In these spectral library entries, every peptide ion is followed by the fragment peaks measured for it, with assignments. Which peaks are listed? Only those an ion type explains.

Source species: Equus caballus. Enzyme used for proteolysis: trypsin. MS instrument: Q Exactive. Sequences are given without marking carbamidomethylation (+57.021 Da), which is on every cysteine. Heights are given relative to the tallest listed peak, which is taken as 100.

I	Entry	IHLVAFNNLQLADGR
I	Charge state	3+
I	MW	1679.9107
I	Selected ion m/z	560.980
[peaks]
	(101.072,12) = Imm-Q
	(110.072,25) = Imm-H
	(112.088,6) = Imm-R-17
	(120.081,89) = Imm-F
	(158.093,15) = y1-17
	(175.119,23) = y1
	(215.114,10) = y2-17
	(223.156,9) = a2
	(232.141,100) = y2
	(242.150,7) = internal-LQ
	(251.151,54) = b2
	(347.168,15) = y3
	(364.235,36) = b3
	(418.205,31) = y4
	(421.257,10) = internal-HLVA
	(463.303,16) = b4
	(531.290,47) = y5
	(534.341,29) = b5
	(641.338,13) = y6-18
	(642.322,23) = y6-17
	(659.349,48) = y6
	(681.409,16) = b6
	(772.432,8) = y7
	(795.452,15) = b7
	(909.494,15) = b8
ID confidence: secure, 99%